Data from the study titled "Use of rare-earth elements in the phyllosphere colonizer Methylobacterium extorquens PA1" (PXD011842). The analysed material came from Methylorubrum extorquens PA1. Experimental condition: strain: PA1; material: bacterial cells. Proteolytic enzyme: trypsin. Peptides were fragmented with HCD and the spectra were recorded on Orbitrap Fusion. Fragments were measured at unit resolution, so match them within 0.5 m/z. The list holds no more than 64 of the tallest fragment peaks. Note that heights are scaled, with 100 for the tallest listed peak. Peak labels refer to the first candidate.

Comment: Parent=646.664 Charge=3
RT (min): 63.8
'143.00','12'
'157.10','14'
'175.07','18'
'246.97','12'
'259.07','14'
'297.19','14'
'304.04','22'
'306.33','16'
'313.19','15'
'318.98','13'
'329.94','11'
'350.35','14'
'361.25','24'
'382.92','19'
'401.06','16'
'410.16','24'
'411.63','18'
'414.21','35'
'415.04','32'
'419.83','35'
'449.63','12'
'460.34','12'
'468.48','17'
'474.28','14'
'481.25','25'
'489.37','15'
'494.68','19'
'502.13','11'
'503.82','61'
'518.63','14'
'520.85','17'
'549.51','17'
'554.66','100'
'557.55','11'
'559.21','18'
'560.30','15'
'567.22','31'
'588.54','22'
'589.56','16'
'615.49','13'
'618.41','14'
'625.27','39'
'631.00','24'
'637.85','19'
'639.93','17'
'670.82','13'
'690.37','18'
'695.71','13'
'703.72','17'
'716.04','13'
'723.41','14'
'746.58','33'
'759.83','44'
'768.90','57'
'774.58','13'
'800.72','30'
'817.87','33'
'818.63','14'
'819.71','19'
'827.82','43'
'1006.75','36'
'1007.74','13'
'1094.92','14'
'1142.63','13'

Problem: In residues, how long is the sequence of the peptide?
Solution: Peptide length = 19 residues.

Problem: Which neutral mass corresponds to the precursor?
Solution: It is 1936.970 Da, since (m/z − 1.00728) × 3 gives that value.

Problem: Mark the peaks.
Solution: y1 = 175.07 | y3 = 361.25 | y4 = 460.34 | y6 = 588.54 | y8++ = 419.83 | y10 = 1006.75 | y10++ = 503.82 | y11++ = 554.66 | y15++ = 768.90 | y16++ = 817.87 | y1-H2O = 157.10 | b3 or y9+++ = 304.04 | y10 isotope = 1007.74

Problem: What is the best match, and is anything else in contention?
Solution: DGMVEEAVTPAHIAGVVSR [99%]

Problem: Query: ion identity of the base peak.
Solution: The ion y11++ accounts for m/z 554.66: the last 11 residues (TPAHIAGVVSR), charge 2+.